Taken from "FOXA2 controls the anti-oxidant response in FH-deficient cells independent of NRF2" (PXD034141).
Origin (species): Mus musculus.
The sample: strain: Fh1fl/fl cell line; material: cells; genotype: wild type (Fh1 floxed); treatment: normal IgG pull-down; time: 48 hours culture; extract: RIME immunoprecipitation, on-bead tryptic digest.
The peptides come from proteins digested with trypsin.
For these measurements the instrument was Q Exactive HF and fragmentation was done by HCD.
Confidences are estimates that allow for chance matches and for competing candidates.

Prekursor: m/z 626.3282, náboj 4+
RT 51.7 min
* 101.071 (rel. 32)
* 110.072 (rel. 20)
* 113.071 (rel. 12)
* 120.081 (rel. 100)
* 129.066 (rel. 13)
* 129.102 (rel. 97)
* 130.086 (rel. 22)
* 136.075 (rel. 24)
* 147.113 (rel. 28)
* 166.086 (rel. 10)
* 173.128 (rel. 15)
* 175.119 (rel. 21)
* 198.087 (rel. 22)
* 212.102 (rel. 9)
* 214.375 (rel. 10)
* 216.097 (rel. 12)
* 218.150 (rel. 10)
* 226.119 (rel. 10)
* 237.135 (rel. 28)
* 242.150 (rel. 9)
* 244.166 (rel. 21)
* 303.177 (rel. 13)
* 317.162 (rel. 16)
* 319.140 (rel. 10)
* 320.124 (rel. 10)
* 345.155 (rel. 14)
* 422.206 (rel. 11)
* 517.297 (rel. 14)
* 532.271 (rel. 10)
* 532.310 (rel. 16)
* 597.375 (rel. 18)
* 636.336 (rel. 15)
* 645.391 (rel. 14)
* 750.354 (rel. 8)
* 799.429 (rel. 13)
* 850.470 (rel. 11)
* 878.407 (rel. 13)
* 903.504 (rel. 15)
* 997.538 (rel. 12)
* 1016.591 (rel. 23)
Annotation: imm F at 120.081, y1-H2O at 129.102, imm Q at 101.071, y1 at 147.113, b2 at 198.087, y1-NH3 at 130.086, a3 at 317.162, y5 at 532.310, b3 at 345.155, y6 at 645.391, a1 at 113.071
Peptide: [+26.0157]-NGFIQSLKDDPSQSTNVLGEAKK
Conf.: unlikely, 35%
Measured neutral mass: 2501.284 Da